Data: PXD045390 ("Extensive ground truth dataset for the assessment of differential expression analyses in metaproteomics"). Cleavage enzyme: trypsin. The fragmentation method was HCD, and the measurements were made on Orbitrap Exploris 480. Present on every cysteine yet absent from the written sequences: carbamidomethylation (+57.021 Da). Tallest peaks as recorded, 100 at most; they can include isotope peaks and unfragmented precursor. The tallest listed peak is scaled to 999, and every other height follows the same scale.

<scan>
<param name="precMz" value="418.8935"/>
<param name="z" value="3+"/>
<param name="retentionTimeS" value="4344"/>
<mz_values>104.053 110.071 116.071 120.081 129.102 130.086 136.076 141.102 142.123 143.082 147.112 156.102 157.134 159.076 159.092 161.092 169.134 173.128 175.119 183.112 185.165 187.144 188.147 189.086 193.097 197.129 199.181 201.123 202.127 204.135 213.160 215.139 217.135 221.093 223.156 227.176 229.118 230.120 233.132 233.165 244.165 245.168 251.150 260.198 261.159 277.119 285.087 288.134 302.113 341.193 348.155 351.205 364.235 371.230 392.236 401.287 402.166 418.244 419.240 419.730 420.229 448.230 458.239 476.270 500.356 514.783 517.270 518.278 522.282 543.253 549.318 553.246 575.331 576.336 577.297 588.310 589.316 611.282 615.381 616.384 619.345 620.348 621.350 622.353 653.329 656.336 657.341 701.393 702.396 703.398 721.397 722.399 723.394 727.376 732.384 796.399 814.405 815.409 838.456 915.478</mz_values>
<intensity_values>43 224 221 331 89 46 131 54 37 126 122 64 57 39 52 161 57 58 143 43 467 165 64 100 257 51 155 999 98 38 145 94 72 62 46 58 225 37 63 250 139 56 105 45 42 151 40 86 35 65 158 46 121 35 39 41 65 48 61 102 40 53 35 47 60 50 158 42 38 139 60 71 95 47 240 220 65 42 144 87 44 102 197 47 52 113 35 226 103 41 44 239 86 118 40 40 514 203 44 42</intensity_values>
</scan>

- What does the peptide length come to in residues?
  12 residues long.

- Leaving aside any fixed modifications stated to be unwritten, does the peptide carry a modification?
  No, none to report.

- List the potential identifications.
  DIVISALSDHGK
Posterior probability: 99%

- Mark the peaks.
  110.071,immonium H
129.102,y1-18
130.086,y1-17
147.112,y1
201.123,a2
202.127,a2 iso1
204.135,y2
229.118,b2
230.120,b2 iso1
341.193,y3
371.230,int. VISA
517.270,b10-18(2+)
543.253,y5
656.336,y6
657.341,y6 iso1
727.376,y7
796.399,y8-18
814.405,y8
815.409,y8 iso1

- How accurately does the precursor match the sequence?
  The calculated value is m/z 418.8945, and the resulting error is -2.3 ppm.

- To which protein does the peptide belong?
  Arginine inducible NAD-dependent glutamate dehydrogenase (gdhB, Q1MA37, Rhizobium johnstonii), residues 1528 to 1539; number of other genes with the same peptide: 15.